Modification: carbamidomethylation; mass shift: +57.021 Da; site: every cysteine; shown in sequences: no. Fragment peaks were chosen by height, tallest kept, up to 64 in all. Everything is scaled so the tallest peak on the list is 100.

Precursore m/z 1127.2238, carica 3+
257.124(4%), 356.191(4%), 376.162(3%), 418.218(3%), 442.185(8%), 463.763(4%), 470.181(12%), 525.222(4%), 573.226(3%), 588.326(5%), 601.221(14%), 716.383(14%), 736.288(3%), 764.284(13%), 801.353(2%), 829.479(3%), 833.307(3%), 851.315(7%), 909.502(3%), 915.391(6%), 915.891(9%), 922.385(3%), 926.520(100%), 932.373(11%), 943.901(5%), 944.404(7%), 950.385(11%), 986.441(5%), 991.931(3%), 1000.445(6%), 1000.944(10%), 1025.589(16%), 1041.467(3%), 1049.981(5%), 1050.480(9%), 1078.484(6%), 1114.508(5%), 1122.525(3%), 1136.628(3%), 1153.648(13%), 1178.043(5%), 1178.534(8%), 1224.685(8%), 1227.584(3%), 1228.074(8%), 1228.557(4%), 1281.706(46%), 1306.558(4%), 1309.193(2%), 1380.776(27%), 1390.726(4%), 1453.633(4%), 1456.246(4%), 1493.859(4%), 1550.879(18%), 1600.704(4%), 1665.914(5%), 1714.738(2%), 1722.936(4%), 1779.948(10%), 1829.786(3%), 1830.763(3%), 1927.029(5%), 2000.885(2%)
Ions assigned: -
What it could be: no confident match

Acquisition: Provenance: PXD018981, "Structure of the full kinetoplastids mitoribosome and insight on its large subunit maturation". The study covers Leishmania tarentolae and Trypanosoma cruzi cruzi. Measured on Q Exactive.